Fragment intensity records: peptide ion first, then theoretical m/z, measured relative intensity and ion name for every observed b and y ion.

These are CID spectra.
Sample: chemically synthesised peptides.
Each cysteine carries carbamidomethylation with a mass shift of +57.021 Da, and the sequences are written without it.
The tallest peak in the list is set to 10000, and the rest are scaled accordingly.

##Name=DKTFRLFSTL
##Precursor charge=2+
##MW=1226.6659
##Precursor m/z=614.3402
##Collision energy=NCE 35
m/e	rel. int.	assignment
233.150	1578	y2
244.129	1316	b2
320.182	789	y3
345.177	526	b3
454.753	1053	b7²⁺
467.250	789	y4
492.245	789	b4
498.269	10000	b8²⁺
548.793	6313	b9²⁺
556.827	6313	y9²⁺
580.334	789	y5
648.346	1316	b5
736.435	1053	y6
761.430	1316	b6
883.504	3420	y7
908.499	4211	b7
984.551	7368	y8
995.531	1578	b8

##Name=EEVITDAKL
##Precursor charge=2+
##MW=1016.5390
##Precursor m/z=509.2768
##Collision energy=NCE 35
m/e	rel. int.	assignment
259.092	300	b2
260.197	500	y2
330.700	200	y6²⁺
331.234	1100	y3
358.161	3701	b3
380.234	700	y7²⁺
443.729	3701	b8²⁺
444.755	200	y8²⁺
446.261	2300	y4
471.245	500	b4
547.309	8599	y5
660.393	10000	y6
687.320	200	b6
758.357	300	b7
759.461	1100	y7
886.452	500	b8

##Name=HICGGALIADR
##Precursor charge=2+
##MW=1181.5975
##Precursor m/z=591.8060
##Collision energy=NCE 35
m/e	rel. int.	assignment
175.119	200	y1
251.150	2300	b2
361.183	300	y3
411.181	100	b3
466.735	200	y9²⁺
474.267	300	y4
523.277	500	y10²⁺
587.351	100	y5
658.388	100	y6
709.345	300	b7
715.410	200	y7
772.431	2100	y8
822.429	400	b8
893.466	100	b9
932.462	10000	y9
1008.493	800	b10
1045.546	1000	y10

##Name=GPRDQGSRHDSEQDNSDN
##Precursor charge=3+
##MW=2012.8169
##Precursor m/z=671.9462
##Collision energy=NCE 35
m/e	rel. int.	assignment
248.088	426	y2
426.210	1916	b4
427.715	213	b8²⁺
449.163	638	y4
496.244	1064	b9²⁺
554.268	3618	b5
564.190	213	y5
580.708	213	y10²⁺
597.274	1490	b11²⁺
661.795	2979	b12²⁺
692.248	426	y6
698.322	213	b7
725.825	3831	b13²⁺
783.338	10000	b14²⁺
794.815	1490	y14²⁺
840.359	5106	b15²⁺
883.875	2766	b16²⁺
908.323	638	y8
930.379	3831	y16²⁺
941.389	9787	b17²⁺

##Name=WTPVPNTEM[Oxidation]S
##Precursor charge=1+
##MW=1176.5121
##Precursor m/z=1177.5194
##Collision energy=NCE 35
m/e	rel. int.	assignment
483.176	200	y4
694.271	10000	y6
695.351	300	b6
793.340	100	y7
796.399	200	b7
890.392	9302	y8
925.441	300	b8
991.440	300	y9
1072.477	1000	b9

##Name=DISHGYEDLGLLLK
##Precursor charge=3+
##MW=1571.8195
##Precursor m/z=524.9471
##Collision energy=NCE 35
m/e	rel. int.	assignment
187.144	100	y3²⁺
227.108	200	b4²⁺
229.118	1500	b2
243.686	300	y4²⁺
260.197	600	y2
316.150	100	b3
328.739	900	y6²⁺
337.151	300	b6²⁺
373.281	1200	y3
386.252	900	y7²⁺
401.672	2200	b7²⁺
450.774	800	y8²⁺
453.209	400	b4
459.185	2100	b8²⁺
486.365	2200	y4
510.231	2100	b5
515.727	4600	b9²⁺
532.305	100	y9²⁺
543.386	10000	y5
544.238	3899	b10²⁺
560.816	300	y10²⁺
600.780	1300	b11²⁺
629.346	600	y11²⁺
656.471	2100	y6
657.322	3101	b12²⁺
673.294	9199	b6
713.864	1100	b13²⁺
729.404	500	y13²⁺
771.497	1899	y7
802.337	1000	b7
900.540	400	y8
917.364	2700	b8
1087.469	200	b10
1200.553	100	b11

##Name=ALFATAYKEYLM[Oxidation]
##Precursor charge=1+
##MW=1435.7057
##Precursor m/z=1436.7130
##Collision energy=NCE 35
m/e	rel. int.	assignment
575.319	1000	b6
699.338	1100	y5
738.382	1400	b7
862.401	1200	y6
866.477	700	b8
933.439	700	y7
995.520	5601	b9
1034.486	700	y8
1105.523	500	y9
1158.583	6602	b10
1252.592	500	y10
1271.667	10000	b11

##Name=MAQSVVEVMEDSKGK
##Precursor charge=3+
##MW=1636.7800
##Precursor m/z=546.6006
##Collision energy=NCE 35
m/e	rel. int.	assignment
203.085	600	b2
331.143	300	b3
397.689	200	y7²⁺
418.175	100	b4
419.261	100	y4
447.223	300	y8²⁺
511.745	300	y9²⁺
517.244	200	b5
534.288	400	y5
561.279	800	y10²⁺
610.813	600	y11²⁺
654.329	4199	y12²⁺
663.331	300	y6
718.359	10000	y13²⁺
745.355	600	b7
746.345	100	b14²⁺
753.877	8999	y14²⁺
794.371	300	y7
844.423	100	b8
893.440	100	y8

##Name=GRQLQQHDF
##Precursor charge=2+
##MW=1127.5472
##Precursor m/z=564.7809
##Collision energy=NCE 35
m/e	rel. int.	assignment
214.130	200	b2
281.113	300	y2
342.188	200	b3
418.172	1200	y3
424.728	2200	b7²⁺
455.272	700	b4
482.241	10000	b8²⁺
546.231	700	y4
583.331	1700	b5
674.289	200	y5
711.390	2300	b6
848.449	600	b7

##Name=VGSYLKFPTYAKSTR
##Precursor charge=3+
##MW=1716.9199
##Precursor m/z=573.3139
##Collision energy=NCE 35
m/e	rel. int.	assignment
175.119	303	y1
244.129	454	b3
246.150	303	y4²⁺
276.167	303	y2
281.669	757	y5²⁺
363.199	5455	y3
407.193	303	b4
413.725	454	y7²⁺
462.251	3635	y8²⁺
491.294	4242	y4
497.274	303	b9²⁺
520.277	1060	b5
535.785	5303	y9²⁺
562.331	3635	y5
599.833	4697	y10²⁺
614.324	152	b11²⁺
648.372	757	b6
656.375	3787	y11²⁺
678.372	303	b12²⁺
721.888	303	b13²⁺
725.394	2727	y6
737.906	4393	y12²⁺
772.411	1514	b14²⁺
781.422	6816	y13²⁺
795.440	1212	b7
809.933	10000	y14²⁺
826.442	909	y7
923.495	3484	y8
993.540	909	b9
1070.563	1364	y9
1156.604	454	b10
1227.641	606	b11